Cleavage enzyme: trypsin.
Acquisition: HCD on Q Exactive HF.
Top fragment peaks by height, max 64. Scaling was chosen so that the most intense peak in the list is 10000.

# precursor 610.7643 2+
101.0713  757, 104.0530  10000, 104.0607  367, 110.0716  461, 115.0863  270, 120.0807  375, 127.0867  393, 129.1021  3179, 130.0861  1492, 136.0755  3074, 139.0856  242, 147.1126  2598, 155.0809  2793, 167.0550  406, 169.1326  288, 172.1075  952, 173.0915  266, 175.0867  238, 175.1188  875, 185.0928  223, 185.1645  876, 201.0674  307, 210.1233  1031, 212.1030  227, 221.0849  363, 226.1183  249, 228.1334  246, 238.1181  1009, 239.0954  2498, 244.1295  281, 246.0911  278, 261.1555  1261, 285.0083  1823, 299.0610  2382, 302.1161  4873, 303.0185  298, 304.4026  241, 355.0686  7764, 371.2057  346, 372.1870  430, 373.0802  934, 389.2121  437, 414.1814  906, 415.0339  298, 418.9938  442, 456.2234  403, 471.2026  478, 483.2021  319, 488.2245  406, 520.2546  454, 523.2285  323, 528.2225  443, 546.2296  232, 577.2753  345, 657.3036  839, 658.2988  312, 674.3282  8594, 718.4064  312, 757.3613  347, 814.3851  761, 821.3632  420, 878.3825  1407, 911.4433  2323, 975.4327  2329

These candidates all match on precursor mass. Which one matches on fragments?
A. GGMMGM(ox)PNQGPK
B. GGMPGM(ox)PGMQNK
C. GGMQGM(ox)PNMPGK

B

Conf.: almost certain
Marked peaks: 147.1126 [y1]; 261.1555 [y2]; 389.2121 [y3]; 520.2546 [y4]; 577.2753 [y5]; 674.3282 [y6]; 821.3632 [y7]; 878.3825 [y8]; 975.4327 [y9]; 488.2245 [y9²⁺]; 246.0911 [b3]; 129.1021 [y1-H2O]; 130.0861 [y1-NH3]; 244.1295 [y2-NH3]; 371.2057 [y3-H2O]; 372.1870 [y3-NH3]; 657.3036 [y6-NH3]; 757.3613 [y7-CH4SO]; 814.3851 [y8-CH4SO]; 911.4433 [y9-CH4SO]; 456.2234 [y9-CH4SO²⁺]; 483.2021 [b6-CH4SO]; 302.1161 [internal PGM(ox)]; 414.1814 [internal PGMQ]; 528.2225 [internal PGMQN]; 101.0713 [imm Q]; 104.0530 [imm M]